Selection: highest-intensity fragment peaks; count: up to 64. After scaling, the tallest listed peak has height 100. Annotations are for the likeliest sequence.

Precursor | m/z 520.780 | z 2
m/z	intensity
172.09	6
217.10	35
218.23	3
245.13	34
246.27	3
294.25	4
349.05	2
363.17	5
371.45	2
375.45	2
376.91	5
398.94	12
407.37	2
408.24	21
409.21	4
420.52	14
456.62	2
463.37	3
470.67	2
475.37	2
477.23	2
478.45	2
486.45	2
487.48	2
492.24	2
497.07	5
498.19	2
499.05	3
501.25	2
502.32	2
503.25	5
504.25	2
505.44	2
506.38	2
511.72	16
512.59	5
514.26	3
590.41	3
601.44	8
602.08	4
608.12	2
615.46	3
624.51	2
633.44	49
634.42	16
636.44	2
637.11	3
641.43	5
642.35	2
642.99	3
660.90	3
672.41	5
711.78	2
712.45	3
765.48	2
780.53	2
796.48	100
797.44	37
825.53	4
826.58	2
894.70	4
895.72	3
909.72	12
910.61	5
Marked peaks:
a2	217.10
b2	245.13
y2	294.25
y6++	398.94
y3	407.37
b3	408.24
b3 isotope	409.21
precursor-H2O++	511.72
y5-H2O	615.46
y5	633.44
y6	796.48
y6 isotope	797.44
y7	909.72
y7 isotope	910.61
ID: MLYPELFK - secure
Calculated mass: 1039.5412 Da | Bond coverage: 5 of 7 | Taxon: Acidithiobacillus caldus | Neutral mass: 1039.545 Da | Residues the ladder does not order: P4-E5, F7-K8

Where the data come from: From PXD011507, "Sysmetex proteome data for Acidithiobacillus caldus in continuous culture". Organism(s): Acidithiobacillus caldus. The sample: strain: DSM 8584; genome: GCF_000175575.2; setting: axenic continuous culture, 38 °C; medium: Mackintosh basal salt medium with 5 mM potassium tetrathionate, pH 2.0. Proteolytic enzyme: trypsin. How were the spectra acquired? On LTQ Orbitrap Elite, using CID. Low-resolution MS/MS; allow 0.5 m/z on fragment masses.